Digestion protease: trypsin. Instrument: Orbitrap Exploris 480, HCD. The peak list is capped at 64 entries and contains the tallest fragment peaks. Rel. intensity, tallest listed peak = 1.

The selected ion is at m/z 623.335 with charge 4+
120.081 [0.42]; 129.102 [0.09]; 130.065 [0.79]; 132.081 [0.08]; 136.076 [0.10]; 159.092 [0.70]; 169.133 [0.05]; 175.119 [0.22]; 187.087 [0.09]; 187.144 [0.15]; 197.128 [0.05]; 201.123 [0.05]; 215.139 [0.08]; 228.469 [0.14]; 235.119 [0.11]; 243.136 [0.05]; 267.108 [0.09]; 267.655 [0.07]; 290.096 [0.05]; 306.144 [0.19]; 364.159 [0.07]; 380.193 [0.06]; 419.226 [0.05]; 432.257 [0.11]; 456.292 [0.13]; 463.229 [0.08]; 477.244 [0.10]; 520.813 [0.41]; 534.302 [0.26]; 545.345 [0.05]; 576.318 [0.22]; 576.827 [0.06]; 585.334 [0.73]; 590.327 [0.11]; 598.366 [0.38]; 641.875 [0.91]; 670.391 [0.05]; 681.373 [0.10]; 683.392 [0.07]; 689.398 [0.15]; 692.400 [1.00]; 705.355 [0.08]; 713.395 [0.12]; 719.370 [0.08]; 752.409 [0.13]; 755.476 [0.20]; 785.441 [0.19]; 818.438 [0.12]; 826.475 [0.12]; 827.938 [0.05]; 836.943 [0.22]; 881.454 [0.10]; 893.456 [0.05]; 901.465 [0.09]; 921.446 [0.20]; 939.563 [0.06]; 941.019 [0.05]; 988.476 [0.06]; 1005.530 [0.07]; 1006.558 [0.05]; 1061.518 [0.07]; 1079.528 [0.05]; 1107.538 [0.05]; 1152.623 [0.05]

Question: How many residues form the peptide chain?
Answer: Peptide length = 21 residues.

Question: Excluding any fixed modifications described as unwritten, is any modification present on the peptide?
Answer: Negative.

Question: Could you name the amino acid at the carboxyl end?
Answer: Residue: arginine (R).

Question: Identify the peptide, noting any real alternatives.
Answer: VPHELIECWTLEERPLLGSLR
Probability: 99%

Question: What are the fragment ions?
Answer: Imm-W at 159.09; a2 at 169.13; y1 at 175.12; internal TL-CO at 187.14; b2 at 197.13; internal SL at 201.12; internal TL at 215.14; internal PH at 235.12; internal EL at 243.14; internal HE at 267.11; internal CW at 290.10; internal PHE at 364.16; internal HEL at 380.19; y4 at 432.26; y8++ at 456.29; b4 at 463.23; internal PHEL at 477.24; y9++ at 520.81; y5 at 545.35; b5 at 576.32; y10-NH3++ at 576.83; y10++ at 585.33; internal PHELI at 590.33; y11++ at 641.88; y12-H2O++ at 683.39; b6 at 689.40; y12++ at 692.40; internal PHELIE at 719.37; y7 at 755.48; y13++ at 785.44; b7 at 818.44; y14-H2O++ at 827.94; y14++ at 836.94; a8 at 893.46; y15++ at 901.47; b8 at 921.45
Looks chimeric with: KFDLNSPWEAFPVYR/3 at m/z 623.65, with y4 at 534.30; y5 at 681.37; b6 at 705.36; y6 at 752.41; y7 at 881.45